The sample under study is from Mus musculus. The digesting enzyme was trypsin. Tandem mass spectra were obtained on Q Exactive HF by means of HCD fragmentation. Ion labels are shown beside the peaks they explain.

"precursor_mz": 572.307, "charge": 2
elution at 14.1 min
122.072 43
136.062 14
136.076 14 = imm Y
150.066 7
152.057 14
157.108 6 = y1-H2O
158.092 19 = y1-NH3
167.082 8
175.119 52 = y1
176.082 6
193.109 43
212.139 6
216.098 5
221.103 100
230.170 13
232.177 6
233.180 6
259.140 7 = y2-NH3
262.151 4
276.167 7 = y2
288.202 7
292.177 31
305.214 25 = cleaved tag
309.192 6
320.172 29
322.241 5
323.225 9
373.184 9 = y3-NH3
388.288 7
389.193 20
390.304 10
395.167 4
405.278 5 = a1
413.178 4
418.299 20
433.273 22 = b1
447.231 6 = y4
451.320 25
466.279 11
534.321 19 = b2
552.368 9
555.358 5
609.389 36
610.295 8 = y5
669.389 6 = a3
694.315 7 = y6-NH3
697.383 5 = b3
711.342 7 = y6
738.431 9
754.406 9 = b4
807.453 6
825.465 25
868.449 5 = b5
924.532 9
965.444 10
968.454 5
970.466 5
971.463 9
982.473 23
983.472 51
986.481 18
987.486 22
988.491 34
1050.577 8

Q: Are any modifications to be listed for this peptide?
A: Yes. Mods: a TMTpro tag on the N-terminus.

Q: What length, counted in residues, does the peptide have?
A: 7 residues in total.

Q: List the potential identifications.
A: (tmtpro)-QTYGNTR
Certainty: 99%

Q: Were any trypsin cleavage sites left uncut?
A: Zero.